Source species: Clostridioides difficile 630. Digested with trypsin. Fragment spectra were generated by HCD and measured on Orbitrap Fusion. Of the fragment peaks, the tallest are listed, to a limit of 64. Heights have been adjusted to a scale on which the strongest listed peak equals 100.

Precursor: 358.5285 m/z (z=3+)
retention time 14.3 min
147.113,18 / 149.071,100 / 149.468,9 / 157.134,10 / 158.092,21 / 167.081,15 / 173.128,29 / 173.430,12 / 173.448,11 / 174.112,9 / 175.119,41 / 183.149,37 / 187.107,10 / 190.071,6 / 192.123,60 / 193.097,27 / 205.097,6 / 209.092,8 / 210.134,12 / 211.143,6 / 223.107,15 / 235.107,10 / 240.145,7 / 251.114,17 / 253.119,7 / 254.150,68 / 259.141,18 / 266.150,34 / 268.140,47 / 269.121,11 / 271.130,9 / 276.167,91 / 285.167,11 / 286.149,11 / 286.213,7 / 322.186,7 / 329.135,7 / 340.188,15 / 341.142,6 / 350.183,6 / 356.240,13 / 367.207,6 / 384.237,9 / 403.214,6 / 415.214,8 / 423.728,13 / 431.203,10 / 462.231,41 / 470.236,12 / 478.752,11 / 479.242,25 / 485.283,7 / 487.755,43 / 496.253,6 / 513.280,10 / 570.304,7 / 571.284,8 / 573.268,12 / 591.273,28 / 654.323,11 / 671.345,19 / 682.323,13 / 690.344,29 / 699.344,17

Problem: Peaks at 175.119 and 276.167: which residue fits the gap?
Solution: Difference 101.048, in line with threonine (T) (residue mass 101.048).

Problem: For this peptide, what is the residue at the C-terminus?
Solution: Arginine, written R.

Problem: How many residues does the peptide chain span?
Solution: A total of 9 residues.

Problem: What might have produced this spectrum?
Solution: VQRVEGETR [99%]

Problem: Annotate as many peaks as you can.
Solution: y1-NH3 at 158.09, y1 at 175.12, y4-NH3++ at 223.11, y2-NH3 at 259.14, y2 at 276.17, a3 at 356.24, b3-NH3 at 367.21, b3 at 384.24, y7-NH3++ at 415.21, y7++ at 423.73, y4 at 462.23, y8-H2O++ at 478.75, y8-NH3++ at 479.24, y8++ at 487.76, int(QRVE) at 513.28, y5-H2O at 573.27, y5 at 591.27, y6 at 690.34

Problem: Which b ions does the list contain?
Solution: b3.